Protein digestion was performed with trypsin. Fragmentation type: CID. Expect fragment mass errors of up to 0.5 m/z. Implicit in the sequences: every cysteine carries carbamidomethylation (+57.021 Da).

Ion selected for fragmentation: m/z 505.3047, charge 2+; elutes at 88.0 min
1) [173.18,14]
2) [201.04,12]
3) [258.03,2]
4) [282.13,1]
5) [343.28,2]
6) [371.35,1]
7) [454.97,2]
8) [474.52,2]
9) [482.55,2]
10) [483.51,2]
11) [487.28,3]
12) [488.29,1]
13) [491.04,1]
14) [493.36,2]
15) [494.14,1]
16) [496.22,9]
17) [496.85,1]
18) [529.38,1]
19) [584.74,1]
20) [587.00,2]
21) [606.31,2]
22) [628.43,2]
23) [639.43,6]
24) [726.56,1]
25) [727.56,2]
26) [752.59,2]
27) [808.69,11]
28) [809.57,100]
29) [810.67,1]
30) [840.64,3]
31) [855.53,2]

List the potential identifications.
#1 TVGLELLEK(+8) | 99%

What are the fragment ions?
809.57 y7
173.18 a2
201.04 b2
496.22 parent-H2O^2
639.43 y5
482.55 b5-H2O
343.28 a4
454.97 y8^2
810.67 y7 M+1

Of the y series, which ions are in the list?
y5, y7 and y8.

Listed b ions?
b2.

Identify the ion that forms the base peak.
The peak at m/z 809.57 belongs to y7, i.e. the last 7 residues (GLELLEK), charge 1+.

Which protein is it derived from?
Aminomethyltransferase (gcvT, A6QH81), residues 285 to 293.